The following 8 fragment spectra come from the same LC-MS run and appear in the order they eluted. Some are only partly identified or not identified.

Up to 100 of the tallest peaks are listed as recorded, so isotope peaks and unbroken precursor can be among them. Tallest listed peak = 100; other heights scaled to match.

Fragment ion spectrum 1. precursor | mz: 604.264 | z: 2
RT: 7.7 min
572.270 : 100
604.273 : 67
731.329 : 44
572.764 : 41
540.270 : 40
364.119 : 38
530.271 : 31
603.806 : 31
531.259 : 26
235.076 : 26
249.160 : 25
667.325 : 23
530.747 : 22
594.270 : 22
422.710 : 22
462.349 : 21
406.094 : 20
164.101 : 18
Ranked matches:
1. M(+15.99)SEIHGM(+15.99)SQR 99%
Monoisotopic mass: 1206.5121 Da
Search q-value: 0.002
Protein's organism: Eubacterium maltosivorans
Peak identities: 235.08 -> b2, 364.12 -> b3, 422.71 -> y7^2, 530.27 -> y5-CH4SO, 530.75 -> y9^2, 572.27 -> precursor-CH4SO^2, 594.27 -> y5, 667.33 -> y6-CH4SO, 731.33 -> y6

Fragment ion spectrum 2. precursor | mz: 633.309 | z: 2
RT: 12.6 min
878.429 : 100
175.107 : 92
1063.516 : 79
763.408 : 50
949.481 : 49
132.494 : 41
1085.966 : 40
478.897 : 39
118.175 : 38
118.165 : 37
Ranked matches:
1. TTNADNINQFK 90%
Monoisotopic mass: 1264.6048 Da
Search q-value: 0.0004
Protein's organism: Eubacterium maltosivorans
Peak identities: 175.11 -> a2, 763.41 -> y6, 878.43 -> y7, 949.48 -> y8, 1063.52 -> y9

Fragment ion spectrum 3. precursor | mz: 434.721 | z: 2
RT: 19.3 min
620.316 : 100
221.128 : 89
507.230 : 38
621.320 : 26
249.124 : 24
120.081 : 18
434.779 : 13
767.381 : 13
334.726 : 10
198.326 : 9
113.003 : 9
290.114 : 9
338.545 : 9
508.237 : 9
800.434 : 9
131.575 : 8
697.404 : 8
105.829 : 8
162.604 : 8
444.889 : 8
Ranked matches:
1. TFLNMSR 98%
Monoisotopic mass: 867.4273 Da
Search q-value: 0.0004
Peak identities: 120.08 -> imm F, 221.13 -> a2, 249.12 -> b2, 507.23 -> y4, 508.24 -> y4 13C, 620.32 -> y5, 621.32 -> y5 13C, 767.38 -> y6

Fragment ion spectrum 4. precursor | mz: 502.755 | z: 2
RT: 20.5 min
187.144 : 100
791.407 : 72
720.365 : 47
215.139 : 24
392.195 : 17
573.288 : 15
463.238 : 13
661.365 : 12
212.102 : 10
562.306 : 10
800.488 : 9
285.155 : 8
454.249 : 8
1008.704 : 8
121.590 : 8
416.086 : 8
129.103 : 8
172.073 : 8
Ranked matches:
1. NGIFPVDDK 90%
Monoisotopic mass: 1003.4975 Da
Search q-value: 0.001
Protein's organism: Eubacterium maltosivorans
Peak identities: 129.10 -> y1-H2O, 172.07 -> b2, 285.16 -> b3, 573.29 -> y5, 720.37 -> y6

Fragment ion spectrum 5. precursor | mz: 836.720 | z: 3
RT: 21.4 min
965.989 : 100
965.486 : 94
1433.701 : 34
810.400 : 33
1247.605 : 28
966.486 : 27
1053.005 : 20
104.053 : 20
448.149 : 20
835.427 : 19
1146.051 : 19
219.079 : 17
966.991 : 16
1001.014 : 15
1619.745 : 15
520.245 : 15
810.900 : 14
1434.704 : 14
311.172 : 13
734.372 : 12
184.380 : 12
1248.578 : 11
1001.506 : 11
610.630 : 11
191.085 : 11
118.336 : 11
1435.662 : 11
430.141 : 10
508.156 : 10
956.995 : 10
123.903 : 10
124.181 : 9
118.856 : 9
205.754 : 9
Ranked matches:
1. MSGECAPNVSVSVSTSHTTISGGGSR 90%
Monoisotopic mass: 2507.1381 Da
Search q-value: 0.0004
Protein's organism: Homo sapiens
Peak identities: 104.05 -> imm M, 191.09 -> a2, 219.08 -> b2, 311.17 -> PNV internal, 508.16 -> b5, 520.25 -> y6, 734.37 -> y8, 810.40 -> y17^2, 810.90 -> y17^2 13C, 965.49 -> y20^2, 965.99 -> y20^2 13C, 966.49 -> y20^2 13C2, 966.99 -> y20^2 13C3, 1001.01 -> y21^2, 1247.61 -> y13, 1433.70 -> y15, 1434.70 -> y15 13C

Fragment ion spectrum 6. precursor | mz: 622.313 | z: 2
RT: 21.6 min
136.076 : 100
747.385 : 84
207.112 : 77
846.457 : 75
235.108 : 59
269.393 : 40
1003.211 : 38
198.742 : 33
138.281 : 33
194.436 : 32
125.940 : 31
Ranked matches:
1. AYYVDVVTEGK 90%
Monoisotopic mass: 1242.6132 Da
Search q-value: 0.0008
Protein's organism: Eubacterium maltosivorans
Peak identities: 136.08 -> imm Y, 207.11 -> a2, 235.11 -> b2, 747.39 -> y7, 846.46 -> y8

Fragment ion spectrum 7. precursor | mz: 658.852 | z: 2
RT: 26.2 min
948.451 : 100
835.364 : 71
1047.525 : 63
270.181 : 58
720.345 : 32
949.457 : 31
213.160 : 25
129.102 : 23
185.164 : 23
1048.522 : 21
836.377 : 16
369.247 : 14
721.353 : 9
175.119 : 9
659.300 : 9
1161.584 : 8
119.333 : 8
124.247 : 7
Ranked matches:
1. GVIVIDNSSAWR 90%
Monoisotopic mass: 1315.6884 Da
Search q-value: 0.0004
Protein's organism: Eubacterium maltosivorans
Peak identities: 129.10 -> a2, 175.12 -> y1, 185.16 -> VI-CO internal, 213.16 -> VI internal, 270.18 -> b3, 369.25 -> b4, 720.35 -> y6, 721.35 -> y6 13C, 835.36 -> y7, 948.45 -> y8, 949.46 -> y8 13C, 1047.53 -> y9, 1048.52 -> y9 13C

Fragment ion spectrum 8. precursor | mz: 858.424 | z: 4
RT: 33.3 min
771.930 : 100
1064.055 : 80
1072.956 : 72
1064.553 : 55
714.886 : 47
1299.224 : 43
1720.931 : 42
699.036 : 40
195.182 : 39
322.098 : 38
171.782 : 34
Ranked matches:
1. VFESEEAAQEAINNDQINPGDVVVIRYEGPK 60%
Peak identities: 714.89 -> y13^2, 771.93 -> y14^2, 1064.06 -> y19^2, 1064.55 -> y19^2 13C

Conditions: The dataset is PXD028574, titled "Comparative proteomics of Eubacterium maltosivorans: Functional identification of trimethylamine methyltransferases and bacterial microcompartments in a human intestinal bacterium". The sample material stems from Eubacterium maltosivorans. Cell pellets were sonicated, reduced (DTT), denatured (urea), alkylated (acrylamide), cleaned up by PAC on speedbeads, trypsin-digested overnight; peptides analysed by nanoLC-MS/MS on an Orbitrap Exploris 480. Experimental condition: material: cells; medium: basal medium with 2.5 g/L peptone and 2.5 g/L yeast extract; treatment: betaine; dose: 20 mM; time: late exponential phase. The proteins underwent trypsin digestion. The measurements used Orbitrap Exploris 480 as the mass spectrometer and HCD for fragmentation.